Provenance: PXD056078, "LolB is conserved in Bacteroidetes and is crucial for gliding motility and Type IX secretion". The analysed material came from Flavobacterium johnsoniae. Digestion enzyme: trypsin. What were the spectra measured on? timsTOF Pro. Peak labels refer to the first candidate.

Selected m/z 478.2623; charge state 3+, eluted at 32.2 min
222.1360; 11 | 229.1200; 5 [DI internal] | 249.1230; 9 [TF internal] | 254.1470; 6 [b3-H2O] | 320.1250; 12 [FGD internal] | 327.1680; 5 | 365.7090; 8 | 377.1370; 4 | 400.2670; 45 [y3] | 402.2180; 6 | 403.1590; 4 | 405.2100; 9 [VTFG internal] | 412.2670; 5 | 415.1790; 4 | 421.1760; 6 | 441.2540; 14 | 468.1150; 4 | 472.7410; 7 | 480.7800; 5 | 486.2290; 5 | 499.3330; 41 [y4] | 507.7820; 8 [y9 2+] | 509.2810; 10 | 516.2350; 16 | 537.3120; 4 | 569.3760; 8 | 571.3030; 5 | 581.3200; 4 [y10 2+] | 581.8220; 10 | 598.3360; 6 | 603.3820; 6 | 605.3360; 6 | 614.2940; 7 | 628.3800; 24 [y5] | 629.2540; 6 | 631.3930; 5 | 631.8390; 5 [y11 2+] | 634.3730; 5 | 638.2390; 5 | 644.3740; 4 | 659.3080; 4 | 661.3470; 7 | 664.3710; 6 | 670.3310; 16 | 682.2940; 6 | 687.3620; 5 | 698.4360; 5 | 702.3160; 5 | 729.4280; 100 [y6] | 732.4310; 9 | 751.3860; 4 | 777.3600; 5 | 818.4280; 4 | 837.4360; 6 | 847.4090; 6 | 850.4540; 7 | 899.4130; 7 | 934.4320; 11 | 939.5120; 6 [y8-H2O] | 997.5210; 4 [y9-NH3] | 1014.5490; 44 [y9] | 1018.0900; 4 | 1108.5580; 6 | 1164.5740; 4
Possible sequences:
* AVTFGDITEVPKR, high
Modified residues: none | Chemical formula: C64H105N17O20 | Monoisotopic mass: 1431.7722 Da | Bonds covered: 7 of 12 | Source protein: RagB/SusD domain protein (Fjoh_0404, A5FMX2) | Location: 440-452 | Species: Flavobacterium johnsoniae | Neutral mass: 1431.765 Da | Specificity: one end was not made by the enzyme | Order taken from the database: A1-V2, G5-I7, P11-R13